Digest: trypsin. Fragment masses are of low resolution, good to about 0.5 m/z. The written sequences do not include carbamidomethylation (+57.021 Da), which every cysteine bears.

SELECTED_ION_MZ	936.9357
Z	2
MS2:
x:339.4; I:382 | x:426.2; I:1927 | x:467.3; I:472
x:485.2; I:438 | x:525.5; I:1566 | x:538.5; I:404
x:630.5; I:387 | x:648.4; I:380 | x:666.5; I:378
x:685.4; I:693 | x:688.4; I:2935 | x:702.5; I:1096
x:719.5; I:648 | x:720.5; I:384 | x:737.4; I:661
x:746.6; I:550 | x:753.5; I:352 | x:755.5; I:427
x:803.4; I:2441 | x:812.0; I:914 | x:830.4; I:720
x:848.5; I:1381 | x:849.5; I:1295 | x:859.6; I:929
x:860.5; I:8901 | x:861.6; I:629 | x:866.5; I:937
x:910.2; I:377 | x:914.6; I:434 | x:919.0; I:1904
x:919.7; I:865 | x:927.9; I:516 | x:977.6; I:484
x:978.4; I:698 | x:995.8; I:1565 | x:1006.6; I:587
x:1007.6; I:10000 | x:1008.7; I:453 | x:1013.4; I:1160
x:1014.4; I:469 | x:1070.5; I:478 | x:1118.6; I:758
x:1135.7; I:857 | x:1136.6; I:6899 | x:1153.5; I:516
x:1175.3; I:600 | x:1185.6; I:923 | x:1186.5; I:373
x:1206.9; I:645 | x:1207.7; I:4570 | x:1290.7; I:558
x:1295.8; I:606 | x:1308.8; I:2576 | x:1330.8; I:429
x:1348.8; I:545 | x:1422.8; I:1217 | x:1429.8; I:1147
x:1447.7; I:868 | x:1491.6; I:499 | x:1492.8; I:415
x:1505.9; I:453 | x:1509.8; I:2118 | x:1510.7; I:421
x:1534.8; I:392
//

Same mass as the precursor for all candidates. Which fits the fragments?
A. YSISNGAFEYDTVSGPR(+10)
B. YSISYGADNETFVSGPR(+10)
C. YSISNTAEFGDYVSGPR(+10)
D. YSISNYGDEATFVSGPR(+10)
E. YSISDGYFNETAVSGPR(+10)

Option C. Matched b and y ions: 11 for A, 11 for B, 23 for C, 11 for D and 10 for E.

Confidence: high, 99%
Peak labels:
y3: 339.4
y4: 426.2
y5: 525.5
b6-H2O: 648.4
b6: 666.5
y6: 688.4
b7-H2O: 719.5
b7: 737.4
y14(2+): 755.5
y7: 803.4
y15(2+): 812.0
b8-H2O: 848.5
y8: 860.5
y8 13C: 861.6
b8: 866.5
y9: 1007.6
y9 13C: 1008.7
b10: 1070.5
y10-H2O: 1118.6
y10: 1136.6
b11: 1185.6
b11 13C: 1186.5
y11: 1207.7
y12-H2O: 1290.7
y12: 1308.8
b12-H2O: 1330.8
b12: 1348.8
y13: 1422.8
b13-H2O: 1429.8
b13: 1447.7
y14: 1509.8
y14 13C: 1510.7
b14: 1534.8